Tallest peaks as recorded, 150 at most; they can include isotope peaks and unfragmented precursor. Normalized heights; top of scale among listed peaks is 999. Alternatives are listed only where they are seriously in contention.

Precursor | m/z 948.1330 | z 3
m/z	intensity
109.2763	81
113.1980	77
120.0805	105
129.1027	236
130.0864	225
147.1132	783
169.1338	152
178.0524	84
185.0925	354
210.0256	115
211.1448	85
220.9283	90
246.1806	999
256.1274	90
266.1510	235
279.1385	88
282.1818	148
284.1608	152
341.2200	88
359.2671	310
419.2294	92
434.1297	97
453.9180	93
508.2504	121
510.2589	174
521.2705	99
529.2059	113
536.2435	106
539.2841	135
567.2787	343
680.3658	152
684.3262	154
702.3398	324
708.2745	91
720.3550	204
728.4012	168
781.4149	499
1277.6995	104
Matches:
* TTAPSVYPLAPVC(+57.02)GDTTGSSVTLGC(+47.98)LVK | 0.40
Observed mass: 2841.377 Da
Fragment ions:
129.1027,y1-18
130.0864,y1-17
147.1132,y1
185.0925,b2-18
211.1448,int(PL)
246.1806,y2
256.1274,b3-18
266.1510,int(PSV-18)
282.1818,int(PLA)
284.1608,int(PSV)
359.2671,y3
510.2589,y4
529.2059,int(PVC(+57.02)GD)
539.2841,b6-18
567.2787,y5
680.3658,y6
702.3398,b7-18
720.3550,b7
781.4149,y7

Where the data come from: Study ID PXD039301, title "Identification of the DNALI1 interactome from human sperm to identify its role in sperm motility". Organism: Homo sapiens. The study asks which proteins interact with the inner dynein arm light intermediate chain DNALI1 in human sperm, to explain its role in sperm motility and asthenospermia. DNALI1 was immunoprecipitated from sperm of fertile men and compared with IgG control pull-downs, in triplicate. Sperm lysed in RIPA buffer, immunoprecipitated with anti-DNALI1 or IgG on protein A/G beads, separated by SDS-PAGE, silver stained, in-gel trypsin digested; nanoLC C18 95-min gradient, Orbitrap HCD DDA. Sample details: material: sperm; treatment: anti-DNALI1 immunoprecipitation; extract: immunoprecipitate, in-gel digest. Proteins were cut into peptides with trypsin. Instrument: Orbitrap Fusion. Peaks come from MaxQuant's processed lists, in which most multiply charged fragments are given as 1+.